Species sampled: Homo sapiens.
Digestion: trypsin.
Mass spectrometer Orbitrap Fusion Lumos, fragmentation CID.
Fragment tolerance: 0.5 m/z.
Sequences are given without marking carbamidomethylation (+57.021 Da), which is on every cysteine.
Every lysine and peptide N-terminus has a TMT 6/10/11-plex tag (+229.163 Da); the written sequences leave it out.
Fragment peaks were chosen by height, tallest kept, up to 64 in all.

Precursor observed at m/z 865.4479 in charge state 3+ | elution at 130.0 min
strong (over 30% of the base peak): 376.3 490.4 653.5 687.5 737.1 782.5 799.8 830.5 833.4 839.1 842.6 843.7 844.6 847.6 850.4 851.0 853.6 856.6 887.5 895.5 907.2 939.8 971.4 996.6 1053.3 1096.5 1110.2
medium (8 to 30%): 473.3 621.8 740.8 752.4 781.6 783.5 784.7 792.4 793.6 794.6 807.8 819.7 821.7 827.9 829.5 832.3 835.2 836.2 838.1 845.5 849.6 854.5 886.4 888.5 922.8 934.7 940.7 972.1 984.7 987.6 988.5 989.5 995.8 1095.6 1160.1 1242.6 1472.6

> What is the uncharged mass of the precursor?
Taking the proton mass 1.00728 off the m/z and then multiplying by 3 gives 2593.322 Da.

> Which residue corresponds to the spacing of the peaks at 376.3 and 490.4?
The gap amounts to 114.1; the matching residue is asparagine (N) at residue mass 114.0.

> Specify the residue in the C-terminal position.
Lysine, i.e. K.

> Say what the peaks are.
376.3 is y(1), 490.4 is y(2), 653.5 is y(3), 782.5 is y(4), 895.5 is y(5), 887.5 is y(12)^2, 922.8 is y(13)^2, 987.6 is y(14)^2, 984.7 is b(6), 1242.6 is b(8), 621.8 is b(8)^2, 687.5 is b(9)^2, 1472.6 is b(10), 737.1 is b(10)^2, 850.4 is b(12)^2, 907.2 is b(13)^2, 971.4 is b(14)^2, 1053.3 is b(15)^2, 1110.2 is b(16)^2, 473.3 is y(2)-17, 1095.6 is b(7)-18, 783.5 is y(4) iso1

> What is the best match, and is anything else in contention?
YLDEAYEEMVNIIEYNK [99%]

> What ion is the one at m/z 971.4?
The peak at m/z 971.4 comes from b(14)^2, that is, the first 14 residues (YLDEAYEEMVNIIE), charge 2+.

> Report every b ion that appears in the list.
b6, b8, b9, b10, b12, b13, b14, b15 and b16.

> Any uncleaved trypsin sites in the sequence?
None were missed.

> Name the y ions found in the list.
y1, y2, y3, y4, y5, y12, y13 and y14.